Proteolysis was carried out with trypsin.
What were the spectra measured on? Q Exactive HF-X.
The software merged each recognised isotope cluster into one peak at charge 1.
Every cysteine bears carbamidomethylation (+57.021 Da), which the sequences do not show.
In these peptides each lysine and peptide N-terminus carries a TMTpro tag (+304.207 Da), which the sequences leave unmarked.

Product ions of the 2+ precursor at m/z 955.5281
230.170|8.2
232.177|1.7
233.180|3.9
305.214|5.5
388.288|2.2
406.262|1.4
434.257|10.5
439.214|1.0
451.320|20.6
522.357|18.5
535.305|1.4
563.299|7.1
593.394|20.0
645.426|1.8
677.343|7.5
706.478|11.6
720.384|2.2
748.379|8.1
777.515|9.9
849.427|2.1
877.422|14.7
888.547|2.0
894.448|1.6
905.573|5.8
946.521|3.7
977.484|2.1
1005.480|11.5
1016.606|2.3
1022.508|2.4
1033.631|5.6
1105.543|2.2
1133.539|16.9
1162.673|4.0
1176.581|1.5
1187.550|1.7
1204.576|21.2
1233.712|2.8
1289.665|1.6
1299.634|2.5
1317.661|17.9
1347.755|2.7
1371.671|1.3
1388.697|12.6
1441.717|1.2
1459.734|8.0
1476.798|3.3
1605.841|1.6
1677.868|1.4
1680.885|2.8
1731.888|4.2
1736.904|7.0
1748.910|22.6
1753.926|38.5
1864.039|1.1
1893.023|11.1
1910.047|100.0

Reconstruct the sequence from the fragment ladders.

Precursor m/z 955.5281 at 2+ works out to 1909.042 Da neutral mass.

y ions, from the C-terminus, starting at water plus a proton (19.018):
y1 451.320: +432.302 = K(+304.21)
y2 522.357: +71.037 = A
y3 593.394: +71.037 = A
y4 706.478: +113.084 = L/I
y5 777.515: +71.037 = A
y6 905.573: +128.058 = Q
y7 1033.631: +128.058 = Q
y8 1162.673: +129.042 = E
y9 1233.712: +71.039 = A
y10 1347.755: +114.043 = N
y11 1476.798: +129.043 = E
Remaining mass between the last y ion and MH+: 433.25 = E with the terminal +304.21

Beginning at a proton (1.007), read the b ions from the N-terminus:
b1 434.257: +433.250 = E with the terminal +304.21
b2 563.299: +129.042 = E
b3 677.343: +114.044 = N
b4 748.379: +71.036 = A
b5 877.422: +129.043 = E
b6 1005.480: +128.058 = Q
b7 1133.539: +128.059 = Q
b8 1204.576: +71.037 = A
b9 1317.661: +113.085 = L/I
b10 1388.697: +71.036 = A
b11 1459.734: +71.037 = A
Subtract the last b ion from the whole peptide (MH+, less water): 432.30 = K(+304.21)

This spectrum was matched to EENAEQQALAAK, which has a computed mass of 1909.040 Da. The ladders do not distinguish L from I.

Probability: 0.99
Fragment ions:
451.320: y1
522.357: y2
593.394: y3
706.478: y4
777.515: y5
905.573: y6
1033.631: y7
1162.673: y8
1233.712: y9
1347.755: y10
1476.798: y11
434.257: b1
563.299: b2
677.343: b3
748.379: b4
877.422: b5
1005.480: b6
1133.539: b7
1204.576: b8
1317.661: b9
1388.697: b10
1459.734: b11
888.547: y6-17
1016.606: y7-17
1187.550: b8-17
1371.671: b10-17
1441.717: b11-18
406.262: a1
535.305: a2
720.384: a4
849.427: a5
977.484: a6
1105.543: a7
1176.581: a8
1289.665: a9
946.521: precursor-18(2+)
1910.047: precursor
305.214: intact tag